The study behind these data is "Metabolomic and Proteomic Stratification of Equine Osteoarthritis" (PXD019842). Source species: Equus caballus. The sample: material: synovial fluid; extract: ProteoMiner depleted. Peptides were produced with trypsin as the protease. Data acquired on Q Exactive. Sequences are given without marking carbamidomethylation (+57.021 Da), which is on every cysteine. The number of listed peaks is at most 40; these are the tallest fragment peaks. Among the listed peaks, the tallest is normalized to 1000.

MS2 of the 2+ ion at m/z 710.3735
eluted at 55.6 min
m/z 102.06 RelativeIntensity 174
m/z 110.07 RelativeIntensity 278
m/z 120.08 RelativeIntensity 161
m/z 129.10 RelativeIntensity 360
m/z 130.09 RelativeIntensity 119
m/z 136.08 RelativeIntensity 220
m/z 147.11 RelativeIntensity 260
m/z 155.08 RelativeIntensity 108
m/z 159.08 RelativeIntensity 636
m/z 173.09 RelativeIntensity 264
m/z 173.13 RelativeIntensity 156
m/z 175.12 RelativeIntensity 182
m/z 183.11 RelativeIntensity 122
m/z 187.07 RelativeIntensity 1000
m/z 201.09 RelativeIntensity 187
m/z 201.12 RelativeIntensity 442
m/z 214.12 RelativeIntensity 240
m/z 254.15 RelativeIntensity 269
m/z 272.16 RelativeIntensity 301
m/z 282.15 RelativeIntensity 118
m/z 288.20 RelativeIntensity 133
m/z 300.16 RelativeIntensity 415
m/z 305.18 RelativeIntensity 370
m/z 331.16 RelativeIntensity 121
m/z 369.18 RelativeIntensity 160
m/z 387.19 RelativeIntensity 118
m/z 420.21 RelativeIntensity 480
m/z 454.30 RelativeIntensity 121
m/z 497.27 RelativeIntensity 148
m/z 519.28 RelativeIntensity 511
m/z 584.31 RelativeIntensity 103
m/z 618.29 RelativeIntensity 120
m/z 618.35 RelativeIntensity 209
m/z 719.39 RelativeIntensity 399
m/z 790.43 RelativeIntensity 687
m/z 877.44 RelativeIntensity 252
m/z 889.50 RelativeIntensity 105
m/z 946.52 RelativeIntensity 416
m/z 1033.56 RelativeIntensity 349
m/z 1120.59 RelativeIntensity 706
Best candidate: DAISSGVATVVDSAK (99%)
Mods: none; Molecular formula: C59H102N16O24; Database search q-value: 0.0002; Protein match: Perilipin-4 (PLIN4, A0A3Q2LFC7); Protein positions: 103-117; Organism: Equus caballus; Precursor neutral mass: 1418.732 Da; Stretches of unproven order: D1-A2, S13-A14
Explained peaks:
y1-H2O: 129.10
y1-NH3: 130.09
y1: 147.11
internal-AT-H2O: 155.08
a2: 159.08
internal-AT: 173.09
b2: 187.07
y2-NH3: 201.12
a3: 272.16
b3-H2O: 282.15
b3: 300.16
y3: 305.18
internal-SSGV: 331.16
b4-H2O: 369.18
b4: 387.19
y4: 420.21
y5: 519.28
y6: 618.35
y7: 719.39
y8: 790.43
y9: 889.50
y10: 946.52
y11: 1033.56
y12: 1120.59